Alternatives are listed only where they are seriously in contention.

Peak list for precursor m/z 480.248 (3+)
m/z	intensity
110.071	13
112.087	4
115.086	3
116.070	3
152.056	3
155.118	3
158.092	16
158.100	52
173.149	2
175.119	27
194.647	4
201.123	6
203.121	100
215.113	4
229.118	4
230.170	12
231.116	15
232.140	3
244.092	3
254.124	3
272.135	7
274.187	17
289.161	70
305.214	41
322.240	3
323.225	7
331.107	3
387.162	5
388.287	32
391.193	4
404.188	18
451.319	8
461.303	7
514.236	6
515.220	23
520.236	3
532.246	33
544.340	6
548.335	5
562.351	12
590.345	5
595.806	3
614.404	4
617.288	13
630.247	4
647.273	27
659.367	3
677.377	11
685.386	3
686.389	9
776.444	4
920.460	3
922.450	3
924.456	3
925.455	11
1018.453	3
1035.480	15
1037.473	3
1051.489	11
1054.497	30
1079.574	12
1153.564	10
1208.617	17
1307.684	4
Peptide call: MVEK(+304.21)DQDGGR, probability 0.99
Modifications: a TMTpro tag on K4; Explained intensity: 61%; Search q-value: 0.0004; Protein's organism: Mus musculus; Precursor neutral mass: 1437.722 Da; Order taken from the database: none
Labelled peaks: 112.09 = immonium R-NH3; 158.09 = y1-NH3; 175.12 = y1; 201.12 = int(VE-CO); 203.12 = a2; 215.11 = y2-NH3; 229.12 = int(VE); 231.12 = b2; 232.14 = y2; 244.09 = int(DQ); 272.14 = y3-NH3; 289.16 = y3; 305.21 = tag ion; 387.16 = y4-NH3; 404.19 = y4; 514.24 = y5-H2O; 515.22 = y5-NH3; 532.25 = y5; 544.34 = int(EK(+304.21)-H2O); 548.34 = int(K(+304.21)D); 562.35 = int(EK(+304.21)); 595.81 = y8-H2O++; 630.25 = y6-NH3; 647.27 = y6; 659.37 = int(EK(+304.21)D-H2O); 677.38 = int(EK(+304.21)D); 776.44 = int(VEK(+304.21)D); 1079.57 = y7; 1208.62 = y8; 1307.68 = y9

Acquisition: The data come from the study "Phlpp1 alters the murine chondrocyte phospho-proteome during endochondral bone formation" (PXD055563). The specimen is from Mus musculus. Sample conditions: material: chondrocytes; extract: total protein (unenriched); fraction: 01. Proteins were cut into peptides with trypsin. Measurements were performed with Orbitrap Fusion Lumos as the instrument.